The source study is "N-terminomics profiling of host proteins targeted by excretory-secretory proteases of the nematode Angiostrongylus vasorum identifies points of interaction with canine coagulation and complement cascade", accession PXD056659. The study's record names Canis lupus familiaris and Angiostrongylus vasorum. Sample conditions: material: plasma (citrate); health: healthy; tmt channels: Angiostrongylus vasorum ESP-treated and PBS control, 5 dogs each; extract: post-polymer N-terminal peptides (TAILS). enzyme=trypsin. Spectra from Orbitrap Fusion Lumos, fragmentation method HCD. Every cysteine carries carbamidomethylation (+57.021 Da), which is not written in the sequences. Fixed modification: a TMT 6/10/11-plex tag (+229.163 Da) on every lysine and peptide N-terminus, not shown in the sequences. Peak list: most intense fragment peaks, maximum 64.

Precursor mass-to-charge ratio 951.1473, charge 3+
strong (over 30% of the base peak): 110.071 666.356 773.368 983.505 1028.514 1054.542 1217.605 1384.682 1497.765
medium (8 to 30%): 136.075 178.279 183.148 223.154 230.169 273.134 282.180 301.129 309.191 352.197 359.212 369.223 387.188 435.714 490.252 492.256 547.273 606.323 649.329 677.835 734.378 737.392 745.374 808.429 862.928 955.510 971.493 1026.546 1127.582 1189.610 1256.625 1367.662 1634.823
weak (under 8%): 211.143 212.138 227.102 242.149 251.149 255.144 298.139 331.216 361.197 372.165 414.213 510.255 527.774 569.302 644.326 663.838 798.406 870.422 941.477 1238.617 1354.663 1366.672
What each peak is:
| m/z | ion |
|---|---|
| 110.071 | imm. H |
| 136.075 | imm. Y |
| 183.148 | internal PL-CO |
| 211.143 | internal PL |
| 223.154 | internal HI-CO |
| 227.102 | internal PE |
| 230.169 | cleaved tag |
| 242.149 | internal IQ |
| 251.149 | internal HI |
| 255.144 | y2-NH3+ |
| 273.134 | internal YH-CO |
| 282.180 | internal PLA |
| 298.139 | internal PP[+15.9949]S |
| 301.129 | internal YH |
| 331.216 | a1+ |
| 352.197 | y3-NH3+ |
| 359.212 | b1+ |
| 369.223 | y3+ |
| 372.165 | internal AYH |
| 414.213 | internal YHI |
| 490.252 | b2+ |
| 547.273 | b3+ |
| 569.302 | y5+ |
| 644.326 | b4+ |
| 649.329 | y6-NH3+ |
| 666.356 | y6+ |
| 677.835 | b10++ |
| 734.378 | b11++ |
| 737.392 | y7+ |
| 745.374 | a5+ |
| 773.368 | b5+ |
| 798.406 | b12++ |
| 808.429 | y8+ |
| 862.928 | b13++ |
| 870.422 | b6+ |
| 955.510 | a7+ |
| 971.493 | y9+ |
| 983.505 | b7+ |
| 1026.546 | a8+ |
| 1028.514 | y10+ |
| 1054.542 | b8+ |
| 1127.582 | y11+ |
| 1189.610 | a9+ |
| 1217.605 | b9+ |
| 1238.617 | y12-H2O+ |
| 1256.625 | y12+ |
| 1354.663 | b10+ |
| 1366.672 | y13-H2O+ |
| 1367.662 | y13-NH3+ |
| 1384.682 | y13+ |
| 1497.765 | y14+ |
| 1634.823 | y15+ |
Interpretation: EMGPEPLAYHIQEVGYAAPP[+15.9949]SPPR [70%] or other [30%]
Precursor neutral mass: 2850.420 Da